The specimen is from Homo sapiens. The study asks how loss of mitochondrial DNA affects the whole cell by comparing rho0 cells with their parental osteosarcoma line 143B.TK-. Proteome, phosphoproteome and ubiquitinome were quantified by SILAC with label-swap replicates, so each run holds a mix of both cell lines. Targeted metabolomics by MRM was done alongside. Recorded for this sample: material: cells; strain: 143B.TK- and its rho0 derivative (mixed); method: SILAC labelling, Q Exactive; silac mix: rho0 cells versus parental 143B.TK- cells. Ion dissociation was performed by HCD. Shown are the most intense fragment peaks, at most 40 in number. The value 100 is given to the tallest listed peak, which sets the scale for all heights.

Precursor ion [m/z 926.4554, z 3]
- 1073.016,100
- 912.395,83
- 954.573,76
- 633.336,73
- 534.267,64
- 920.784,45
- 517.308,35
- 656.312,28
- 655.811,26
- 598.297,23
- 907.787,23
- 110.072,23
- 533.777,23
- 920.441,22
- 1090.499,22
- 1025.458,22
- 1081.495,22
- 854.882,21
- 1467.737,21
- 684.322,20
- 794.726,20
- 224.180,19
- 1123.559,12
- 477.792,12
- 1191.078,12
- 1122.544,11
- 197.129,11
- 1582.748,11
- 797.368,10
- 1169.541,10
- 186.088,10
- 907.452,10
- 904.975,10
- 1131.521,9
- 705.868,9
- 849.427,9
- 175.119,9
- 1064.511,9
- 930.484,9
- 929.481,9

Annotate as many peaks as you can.
y1 = 175.119; y5 = 517.308; y9 = 954.573; y9^2 = 477.792; y13^2 = 705.868; y14 = 1467.737; y20^2 = 1073.016; y21^2 = 1122.544; y22^2 = 1191.078; b5 = 534.267; b6 = 633.336; b9 = 929.481; b10^2 = 533.777; b11^2 = 598.297; b12^2 = 655.811; b13^2 = 684.322; b15^2 = 797.368; b16^2 = 854.882; b17^2 = 912.395; b20^2 = 1081.495; y20-NH3^2 = 1064.511; precursor-NH3^3 = 920.784; internal VP = 197.129; H immonium = 110.072; b12^2 isotope = 656.312; b9 isotope = 930.484

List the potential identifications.
(-17.03)-QATIHVPAQHEDGPEDDPQLVGITAR
Match confidence: 0.99
Other contenders: none